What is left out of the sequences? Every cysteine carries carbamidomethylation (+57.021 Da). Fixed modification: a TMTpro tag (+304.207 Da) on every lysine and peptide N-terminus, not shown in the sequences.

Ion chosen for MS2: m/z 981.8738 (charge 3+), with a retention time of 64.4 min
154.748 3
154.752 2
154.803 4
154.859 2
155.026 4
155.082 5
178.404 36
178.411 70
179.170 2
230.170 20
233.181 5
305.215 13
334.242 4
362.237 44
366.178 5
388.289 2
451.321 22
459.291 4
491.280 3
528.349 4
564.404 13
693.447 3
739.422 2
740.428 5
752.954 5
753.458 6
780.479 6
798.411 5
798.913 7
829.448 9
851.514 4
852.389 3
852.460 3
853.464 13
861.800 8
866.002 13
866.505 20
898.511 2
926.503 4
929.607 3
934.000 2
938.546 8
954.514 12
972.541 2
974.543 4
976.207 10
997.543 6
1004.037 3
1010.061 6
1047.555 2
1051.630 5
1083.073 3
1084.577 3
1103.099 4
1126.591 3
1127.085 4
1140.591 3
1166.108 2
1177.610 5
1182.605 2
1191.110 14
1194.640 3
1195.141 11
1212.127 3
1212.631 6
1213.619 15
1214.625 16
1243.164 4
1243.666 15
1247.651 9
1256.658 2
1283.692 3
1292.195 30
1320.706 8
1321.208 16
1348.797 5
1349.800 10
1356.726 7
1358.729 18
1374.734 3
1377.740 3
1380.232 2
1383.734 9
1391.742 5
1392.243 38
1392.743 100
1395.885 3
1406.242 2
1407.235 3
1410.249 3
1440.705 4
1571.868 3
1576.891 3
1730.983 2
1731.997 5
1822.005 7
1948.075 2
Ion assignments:
* 305.215 = cleaved tag
* 334.242 = a1
* 362.237 = b1
* 451.321 = y1
* 459.291 = b2
* 528.349 = a3
* 564.404 = y2
* 693.447 = y3
* 740.428 = b5
* 752.954 = y11++
* 753.458 = y11++ isotope
* 780.479 = y4
* 798.411 = b12++
* 798.913 = b12++ isotope
* 851.514 = y5
* 866.002 = y13++
* 866.505 = y13++ isotope
* 898.511 = a6
* 926.503 = b6
* 938.546 = y6
* 976.207 = parent-NH3+++
* 997.543 = b7
* 1051.630 = y7
* 1084.577 = b8
* 1194.640 = y19++
* 1213.619 = b9
* 1214.625 = b9 isotope
* 1243.164 = y20++
* 1348.797 = y10
* 1730.983 = y13
Call: GPPPSWASEPERPSILSASELK (confidence 99%)
Modified residues: only the fixed ones; Formula: C120[13C]14H213N29[15N]4O40; Backbone bonds with an ion: 17 of 21; Protein match: Protein PRRC2C (PRRC2C, Q9Y520); Position in protein: 282-303; Species: Homo sapiens; Precursor neutral mass: 2942.600 Da; Order not fixed by the main ion series: P4-S5, P10-E11, P13-I15

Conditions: Sample species: Homo sapiens. Conditions of this sample: strain: HCT116; material: cell lysate; extract: soluble fraction after 48-58 °C heat gradient; multiplexed treatments: water control, O-acetyl-ADP-ribose, ADP-ribose, nicotinamide, NAD, AMP (1 mM each). The protease used was trypsin. The instrument in this experiment was Orbitrap Fusion Lumos; ions were fragmented by HCD.